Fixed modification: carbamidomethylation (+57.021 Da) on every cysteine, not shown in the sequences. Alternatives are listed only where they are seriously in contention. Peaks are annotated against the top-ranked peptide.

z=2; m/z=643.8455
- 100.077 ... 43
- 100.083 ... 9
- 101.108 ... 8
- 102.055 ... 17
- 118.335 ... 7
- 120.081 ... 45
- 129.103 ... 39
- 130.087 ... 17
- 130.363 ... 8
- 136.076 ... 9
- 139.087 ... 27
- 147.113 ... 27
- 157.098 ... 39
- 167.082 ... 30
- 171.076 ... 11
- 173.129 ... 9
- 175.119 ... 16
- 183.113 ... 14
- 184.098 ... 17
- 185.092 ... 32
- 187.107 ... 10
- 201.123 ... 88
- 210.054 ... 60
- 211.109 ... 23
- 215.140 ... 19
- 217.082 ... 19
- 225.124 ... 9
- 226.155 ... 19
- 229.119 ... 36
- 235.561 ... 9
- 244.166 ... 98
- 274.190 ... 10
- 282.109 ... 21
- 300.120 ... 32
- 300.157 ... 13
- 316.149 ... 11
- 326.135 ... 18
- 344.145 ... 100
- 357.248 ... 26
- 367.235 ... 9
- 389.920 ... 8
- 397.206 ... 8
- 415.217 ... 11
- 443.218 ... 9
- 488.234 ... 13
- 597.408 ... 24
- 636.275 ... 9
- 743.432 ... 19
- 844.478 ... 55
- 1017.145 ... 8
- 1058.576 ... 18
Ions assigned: 147.113: y1, 244.166: y2, 357.248: y3, 743.432: y7, 844.478: y8, 1058.576: y10, 229.119: b2, 344.145: b3, 443.218: b4, 129.103: y1-18, 130.087: y1-17, 226.155: y2-18, 211.109: b2-18, 326.135: b3-18, 100.077: a1, 201.123: a2, 316.149: a3, 415.217: a4, 217.082: int TD, 101.108: K immonium, 102.055: E immonium
Ranked matches:
- [+26.0157]-TTDVTGSIELPK (prob. 0.85)
Calculated mass: 1285.6765 Da
Intensity explained: 57%
Bonds covered: 7 of 11
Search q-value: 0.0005
Protein match: Elongation factor Tu (tuf1, Q0K5Z9)
Species: Cupriavidus necator
Neutral mass: 1285.676 Da

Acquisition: Organism: Cupriavidus necator H16. Experimental condition: strain: Re2058/pCB113 (derived from H16); material: promoter pull-down eluate from crude protein extract; medium: mineral salts medium with canola oil and urea; treatment: promoter DNA pull-down. The digesting enzyme was trypsin. Instrument of acquisition: Q Exactive HF. Charge deconvolution was applied to those fragments whose charge was readable.